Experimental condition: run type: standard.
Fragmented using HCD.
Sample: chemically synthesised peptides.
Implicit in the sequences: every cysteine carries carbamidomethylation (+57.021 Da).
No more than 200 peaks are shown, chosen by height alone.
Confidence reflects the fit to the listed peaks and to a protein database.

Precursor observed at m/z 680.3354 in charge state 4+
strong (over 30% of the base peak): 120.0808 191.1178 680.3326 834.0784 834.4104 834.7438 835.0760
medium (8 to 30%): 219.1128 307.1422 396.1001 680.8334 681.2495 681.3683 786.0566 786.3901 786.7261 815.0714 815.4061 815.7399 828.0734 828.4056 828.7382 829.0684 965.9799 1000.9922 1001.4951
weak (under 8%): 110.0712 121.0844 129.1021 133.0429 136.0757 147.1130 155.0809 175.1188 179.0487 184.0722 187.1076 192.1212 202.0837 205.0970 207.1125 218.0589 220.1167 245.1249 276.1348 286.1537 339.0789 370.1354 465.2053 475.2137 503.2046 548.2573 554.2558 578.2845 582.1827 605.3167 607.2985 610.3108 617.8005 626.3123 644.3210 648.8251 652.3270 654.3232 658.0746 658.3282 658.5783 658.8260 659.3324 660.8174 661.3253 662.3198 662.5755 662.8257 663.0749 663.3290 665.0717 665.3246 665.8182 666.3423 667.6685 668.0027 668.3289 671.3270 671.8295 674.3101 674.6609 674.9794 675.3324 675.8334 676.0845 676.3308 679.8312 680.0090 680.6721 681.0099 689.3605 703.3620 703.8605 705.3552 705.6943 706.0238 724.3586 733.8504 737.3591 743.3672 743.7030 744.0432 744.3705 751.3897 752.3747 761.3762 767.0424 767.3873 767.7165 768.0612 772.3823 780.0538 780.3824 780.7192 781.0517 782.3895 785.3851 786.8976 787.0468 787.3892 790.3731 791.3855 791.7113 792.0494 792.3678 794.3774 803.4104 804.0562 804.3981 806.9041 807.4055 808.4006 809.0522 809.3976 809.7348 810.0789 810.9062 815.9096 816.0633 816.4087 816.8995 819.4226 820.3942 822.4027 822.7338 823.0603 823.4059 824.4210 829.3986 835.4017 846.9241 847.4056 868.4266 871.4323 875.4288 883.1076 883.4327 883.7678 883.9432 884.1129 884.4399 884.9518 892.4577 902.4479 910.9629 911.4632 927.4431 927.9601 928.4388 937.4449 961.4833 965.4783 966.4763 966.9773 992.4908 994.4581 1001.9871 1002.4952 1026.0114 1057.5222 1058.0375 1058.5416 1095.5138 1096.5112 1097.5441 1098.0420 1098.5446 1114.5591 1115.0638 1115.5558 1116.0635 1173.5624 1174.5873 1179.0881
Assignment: AFGSGANLAYHQRIHTGEKPFECK
Estimated confidence: 99%
Mods: only the fixed ones
Chemical formula: C120H180N36O35S
Calculated monoisotopic mass: 2717.3133 Da
Share of listed intensity explained: 58%
Observed mass: 2717.312 Da
Annotated peaks:
y1+	147.1130
y2+	307.1422
y6+	808.4006
y7+	937.4449
y8+	994.4581
y9+	1095.5138
y9++	548.2573
y12++	751.3897
y15++	965.4783
y16++	1000.9922
y16+++	667.6685
y17++	1057.5222
y17+++	705.3552
y18++	1114.5591
y18+++	743.3672
y19+++	767.0424
y20+++	786.0566
y21+++	815.0714
y22+++	834.0784
y23+++	883.1076
y23++++	662.5755
b2+	219.1128
b3+	276.1348
y1-H2O+	129.1021
y6-NH3+	791.3855
y13-NH3++	806.9041
y14-NH3++	875.4288
y16-NH3++	992.4908
b15-H2O++	803.4104
a2+	191.1178
precursor-NH3++++	676.0845
precursor++++	680.3326
int(GSG-H2O)	184.0722
int(GSG)	202.0837
int(FG)	205.0970
Imm-H	110.0712
Imm-F	120.0808
Imm-C(cam)	133.0429
Imm-Y	136.0757
Imm-F iso1	121.0844
a2+ iso1	192.1212
b2+ iso1	220.1167
y23++++ iso1	662.8257
y23++++ iso2	663.0749
y23++++ iso3	663.3290
y16+++ iso1	668.0027
precursor-NH3++++ iso1	676.3308
y17+++ iso1	705.6943
y17+++ iso2	706.0238
y18+++ iso1	743.7030
y18+++ iso2	744.0432
y20+++ iso1	786.3901
y20+++ iso2	786.7261
y13-NH3++ iso1	807.4055
y21+++ iso1	815.4061
y21+++ iso2	815.7399
y22+++ iso1	834.4104
y22+++ iso2	834.7438
y22+++ iso3	835.0760
y15++ iso1	965.9799
y15++ iso2	966.4763
y15++ iso3	966.9773
y16++ iso1	1001.4951
y9+ iso1	1096.5112
y18++ iso1	1115.0638
y18++ iso2	1115.5558
y18++ iso3	1116.0635